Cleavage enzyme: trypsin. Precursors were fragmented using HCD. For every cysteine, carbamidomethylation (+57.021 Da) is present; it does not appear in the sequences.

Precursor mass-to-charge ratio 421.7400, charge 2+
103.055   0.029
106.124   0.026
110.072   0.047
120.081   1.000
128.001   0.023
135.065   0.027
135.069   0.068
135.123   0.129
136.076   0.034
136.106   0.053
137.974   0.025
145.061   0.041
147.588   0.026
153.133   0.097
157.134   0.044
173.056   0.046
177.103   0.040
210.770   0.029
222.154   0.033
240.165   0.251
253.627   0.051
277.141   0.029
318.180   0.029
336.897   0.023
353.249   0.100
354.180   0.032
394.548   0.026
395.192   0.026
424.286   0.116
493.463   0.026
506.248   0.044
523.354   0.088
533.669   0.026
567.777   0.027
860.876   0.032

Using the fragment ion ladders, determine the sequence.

The 2+ precursor at m/z 421.7400 corresponds to a neutral mass of 841.465 Da.

y series, C-terminal residue first, counted from water plus a proton (19.018):
y1 153.133: +134.115 = K(+6.02)
y2 240.165: +87.032 = S
y3 353.249: +113.084 = L/I
y4 424.286: +71.037 = A
y5 523.354: +99.068 = V
The whole peptide (MH+) lies 319.12 above the last y ion, matching an unread stretch

Result: <gap 319.12>VALSK(+6), incomplete where a mass is shown. I and L are not distinguished.

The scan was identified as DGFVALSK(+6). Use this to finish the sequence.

Gap 319.12 -> DGF (319.117)
The peptide's calculated mass is 841.464 Da.

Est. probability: 0.99
Peak identities:
153.13 → y1
240.17 → y2
353.25 → y3
424.29 → y4
523.35 → y5
173.06 → b2
135.12 → y1-H2O
136.11 → y1-NH3
222.15 → y2-H2O
145.06 → a2
318.18 → int. FVA
120.08 → immonium F